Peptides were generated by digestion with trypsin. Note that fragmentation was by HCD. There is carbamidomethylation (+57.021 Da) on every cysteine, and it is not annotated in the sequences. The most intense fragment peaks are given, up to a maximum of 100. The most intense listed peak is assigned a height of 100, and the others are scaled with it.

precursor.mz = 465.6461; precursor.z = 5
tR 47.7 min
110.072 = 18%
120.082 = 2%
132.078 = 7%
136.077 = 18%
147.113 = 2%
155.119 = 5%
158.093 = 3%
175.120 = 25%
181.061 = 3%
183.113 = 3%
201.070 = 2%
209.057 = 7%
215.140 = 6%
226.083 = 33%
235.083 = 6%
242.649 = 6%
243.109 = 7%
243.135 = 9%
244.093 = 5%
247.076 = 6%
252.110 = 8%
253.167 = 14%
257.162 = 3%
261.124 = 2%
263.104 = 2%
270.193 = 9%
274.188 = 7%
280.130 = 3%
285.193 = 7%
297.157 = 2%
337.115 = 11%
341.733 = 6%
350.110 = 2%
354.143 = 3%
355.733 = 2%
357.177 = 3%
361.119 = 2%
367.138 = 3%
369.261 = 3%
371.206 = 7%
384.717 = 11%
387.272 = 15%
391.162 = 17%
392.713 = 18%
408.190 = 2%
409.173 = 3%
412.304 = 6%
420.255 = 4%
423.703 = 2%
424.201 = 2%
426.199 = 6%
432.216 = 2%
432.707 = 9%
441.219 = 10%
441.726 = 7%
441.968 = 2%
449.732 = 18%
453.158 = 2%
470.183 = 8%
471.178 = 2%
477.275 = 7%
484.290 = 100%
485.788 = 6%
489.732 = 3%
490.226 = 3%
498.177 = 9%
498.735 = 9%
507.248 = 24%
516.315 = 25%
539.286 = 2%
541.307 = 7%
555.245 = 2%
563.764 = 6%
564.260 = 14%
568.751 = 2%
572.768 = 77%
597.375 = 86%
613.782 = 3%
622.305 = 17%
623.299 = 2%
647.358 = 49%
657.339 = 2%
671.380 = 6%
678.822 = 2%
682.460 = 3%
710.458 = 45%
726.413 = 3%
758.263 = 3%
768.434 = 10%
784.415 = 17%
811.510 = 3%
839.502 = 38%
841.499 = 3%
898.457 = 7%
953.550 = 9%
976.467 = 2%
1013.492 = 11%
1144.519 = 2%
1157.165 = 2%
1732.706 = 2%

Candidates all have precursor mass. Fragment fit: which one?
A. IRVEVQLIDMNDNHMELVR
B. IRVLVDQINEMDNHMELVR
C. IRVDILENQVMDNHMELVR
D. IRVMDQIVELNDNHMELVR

C, which is IRVDILENQVMDNHMELVR.

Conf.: secure
Peaks accounted for:
175.120 → y1 +R
274.188 → y2 +V
387.272 → y3 +L
516.315 → y4 +E
647.358 → y5 +M
784.415 → y6 +H
392.713 → y6^2
898.457 → y7 +N
449.732 → y7^2
1013.492 → y8 +D
507.248 → y8^2
1144.519 → y9 +M
572.768 → y9^2
622.305 → y10^2 +V
270.193 → b2 +IR
369.261 → b3 +V
484.290 → b4 +D
242.649 → b4^2
597.375 → b5 +I
710.458 → b6 +L
355.733 → b6^2
839.502 → b7 +E
420.255 → b7^2
953.550 → b8 +N
477.275 → b8^2
541.307 → b9^2 +Q
158.093 → y1-NH3
257.162 → y2-NH3
441.219 → y7-NH3^2
498.735 → y8-NH3^2
563.764 → y9-H2O^2
564.260 → y9-NH3^2
613.782 → y10-NH3^2
253.167 → b2-NH3
682.460 → a6
811.510 → a7
215.140 → int(LE-CO)
226.083 → int(EN-H2O)
243.109 → int(NQ)
243.135 → int(LE)
244.093 → int(EN)
247.076 → int(MD)
252.110 → int(NH)
357.177 → int(LEN)
361.119 → int(MDN)
367.138 → int(DNH)
371.206 → int(RVD)
498.177 → int(MDNH)
110.072 → imm(H)